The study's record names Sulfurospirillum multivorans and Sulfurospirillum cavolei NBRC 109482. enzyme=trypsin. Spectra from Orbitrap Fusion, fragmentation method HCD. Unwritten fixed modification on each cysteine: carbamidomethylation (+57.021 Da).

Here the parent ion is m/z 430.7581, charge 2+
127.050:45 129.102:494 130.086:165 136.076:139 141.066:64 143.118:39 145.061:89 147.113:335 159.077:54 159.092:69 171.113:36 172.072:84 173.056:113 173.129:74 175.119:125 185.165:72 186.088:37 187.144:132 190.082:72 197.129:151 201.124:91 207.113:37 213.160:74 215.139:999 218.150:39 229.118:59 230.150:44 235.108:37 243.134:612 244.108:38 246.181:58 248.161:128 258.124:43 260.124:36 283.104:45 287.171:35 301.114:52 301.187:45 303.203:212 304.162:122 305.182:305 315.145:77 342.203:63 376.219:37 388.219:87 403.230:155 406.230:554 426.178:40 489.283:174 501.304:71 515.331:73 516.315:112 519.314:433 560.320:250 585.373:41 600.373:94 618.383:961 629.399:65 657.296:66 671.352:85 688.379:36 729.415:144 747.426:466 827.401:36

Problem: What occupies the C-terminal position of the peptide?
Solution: Lysine, symbol K.

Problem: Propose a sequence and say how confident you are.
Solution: LEVLTGTK, probability 99%

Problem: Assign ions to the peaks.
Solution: 147.113 -> y1 +K, 248.161 -> y2 +T, 305.182 -> y3 +G, 406.230 -> y4 +T, 519.314 -> y5 +L, 618.383 -> y6 +V, 747.426 -> y7 +E, 243.134 -> b2 +LE, 342.203 -> b3 +V, 129.102 -> y1-H2O, 130.086 -> y1-NH3, 230.150 -> y2-H2O, 287.171 -> y3-H2O, 388.219 -> y4-H2O, 501.304 -> y5-H2O, 600.373 -> y6-H2O, 729.415 -> y7-H2O, 215.139 -> a2, 141.066 -> int. TG-H2O, 159.077 -> int. TG, 185.165 -> int. VL-CO, 201.124 -> int. EV-CO, 213.160 -> int. VL, 229.118 -> int. EV, 260.124 -> int. TGT
Another precursor seems to contribute: DGQAWGVK (2+, m/z 430.72): 173.056 -> b2, 246.181 -> y2, 301.114 -> b3, 303.203 -> y3, 489.283 -> y4, 560.320 -> y5, 688.379 -> y6